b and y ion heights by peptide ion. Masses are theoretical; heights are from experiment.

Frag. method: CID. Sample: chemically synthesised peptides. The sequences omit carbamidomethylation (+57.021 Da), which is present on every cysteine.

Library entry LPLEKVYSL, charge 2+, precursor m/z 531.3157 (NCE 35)
211.144,6.00 [b2]
219.134,5.00 [y2]
324.228,2.00 [b3]
382.197,2.00 [y3]
426.247,5.00 [y7^2]
453.271,3.00 [b4]
465.768,6.00 [b8^2]
474.774,100.00 [y8^2]
609.361,5.00 [y5]
680.434,3.00 [b6]
738.403,10.00 [y6]
843.497,7.00 [b7]
851.487,21.00 [y7]
930.529,3.00 [b8]
948.540,6.00 [y8]

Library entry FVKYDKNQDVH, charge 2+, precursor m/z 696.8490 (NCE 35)
247.144,4.00 [b2]
255.145,29.00 [y2]
370.172,5.00 [y3]
375.239,5.00 [b3]
498.231,2.00 [y4]
509.733,4.00 [y8^2]
538.302,21.00 [b4]
569.780,4.00 [b9^2]
573.781,100.00 [y9^2]
612.274,17.00 [y5]
619.314,8.00 [b10^2]
623.315,9.00 [y10^2]
653.329,29.00 [b5]
740.369,29.00 [y6]
781.424,12.00 [b6]
855.396,36.01 [y7]
895.467,4.00 [b7]
1018.459,72.02 [y8]
1023.526,8.00 [b8]
1138.553,85.01 [b9]
1146.554,20.00 [y9]
1237.621,97.02 [b10]

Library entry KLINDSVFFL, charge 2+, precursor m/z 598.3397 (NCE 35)
279.170,41.99 [y2]
355.270,7.00 [b3]
426.239,18.01 [y3]
459.258,10.00 [b8^2]
469.313,2.00 [b4]
525.307,11.00 [y4]
532.792,81.01 [b9^2]
584.340,5.00 [b5]
612.339,2.00 [y5]
671.372,2.00 [b6]
727.366,1.00 [y6]
770.441,39.99 [b7]
841.409,7.00 [y7]
917.509,100.00 [b8]
954.493,2.00 [y8]
1064.578,26.00 [b9]

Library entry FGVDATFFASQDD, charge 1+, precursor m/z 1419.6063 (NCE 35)
464.162,3.00 [y4]
490.230,2.00 [b5]
591.277,3.00 [b6]
682.268,20.00 [y6]
738.346,17.00 [b7]
829.336,29.00 [y7]
885.414,26.00 [b8]
930.384,14.00 [y8]
956.451,52.00 [b9]
1001.421,13.00 [y9]
1043.483,21.00 [b10]
1116.448,7.00 [y10]
1171.542,54.00 [b11]
1215.516,3.00 [y11]
1272.538,2.00 [y12]
1286.569,100.00 [b12]

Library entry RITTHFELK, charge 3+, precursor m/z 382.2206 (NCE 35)
130.602,6.00 [y2^2]
147.113,7.00 [y1]
260.197,34.01 [y2]
270.192,1.00 [b2]
305.177,26.00 [b5^2]
337.187,9.00 [y5^2]
371.240,7.00 [b3]
389.239,2.00 [y3]
443.233,100.00 [b7^2]
472.288,17.00 [b4]
499.775,20.00 [b8^2]
536.308,30.00 [y4]
609.347,17.00 [b5]
673.367,2.00 [y5]

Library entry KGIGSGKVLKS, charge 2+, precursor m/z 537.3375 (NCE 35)
234.145,3.00 [y2]
299.208,2.00 [b3]
347.229,2.00 [y3]
388.237,2.00 [y8^2]
420.769,1.00 [b9^2]
443.261,3.00 [b5]
444.779,2.00 [y9^2]
446.297,2.00 [y4]
473.290,6.00 [y10^2]
484.816,100.00 [b10^2]
500.283,4.00 [b6]
628.378,3.00 [b7]
718.446,1.00 [y7]
727.446,3.00 [b8]
775.467,4.00 [y8]
840.530,20.00 [b9]
888.551,2.00 [y9]
945.573,8.00 [y10]

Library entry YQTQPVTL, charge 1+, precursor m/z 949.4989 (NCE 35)
292.129,18.01 [b2]
393.177,6.00 [b3]
429.271,100.00 [y4]
521.235,41.99 [b4]
557.329,11.00 [y5]
618.288,5.00 [b5]
658.377,27.00 [y6]
717.357,64.99 [b6]
818.404,75.98 [b7]

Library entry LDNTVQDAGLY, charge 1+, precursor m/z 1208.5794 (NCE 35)
444.209,2.00 [b4]
543.277,3.00 [b5]
666.309,10.00 [y6]
671.336,4.00 [b6]
765.378,4.00 [y7]
786.363,9.00 [b7]
857.400,12.00 [b8]
914.421,37.01 [b9]
980.468,1.00 [y9]
1027.505,100.00 [b10]

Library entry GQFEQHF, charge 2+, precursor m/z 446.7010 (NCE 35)
166.086,2.00 [y1]
186.087,36.01 [b2]
303.145,5.00 [y2]
333.156,26.00 [b3]
354.161,5.00 [y5^2]
364.162,6.00 [b6^2]
418.190,6.00 [y6^2]
431.204,18.01 [y3]
462.198,4.00 [b4]
560.246,26.00 [y4]
590.257,3.00 [b5]
707.315,100.00 [y5]
727.316,3.00 [b6]

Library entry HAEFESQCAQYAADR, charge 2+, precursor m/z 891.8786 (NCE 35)
290.146,4.82 [y2]
338.146,9.64 [b3]
361.183,12.05 [y3]
432.220,25.29 [y4]
485.214,14.45 [b4]
595.283,39.77 [y5]
614.257,38.55 [b5]
701.289,13.26 [b6]
723.342,31.32 [y6]
794.379,33.74 [y7]
823.349,6.02 [y14^2]
829.348,26.51 [b7]
954.410,56.64 [y8]
989.378,18.07 [b8]
1060.415,18.07 [b9]
1082.468,31.32 [y9]
1169.500,100.00 [y10]
1188.474,31.32 [b10]
1298.543,49.39 [y11]
1351.537,21.69 [b11]
1422.574,18.07 [b12]
1445.611,69.87 [y12]
1493.611,9.64 [b13]
1574.654,78.32 [y13]
1608.638,25.29 [b14]
1645.691,15.66 [y14]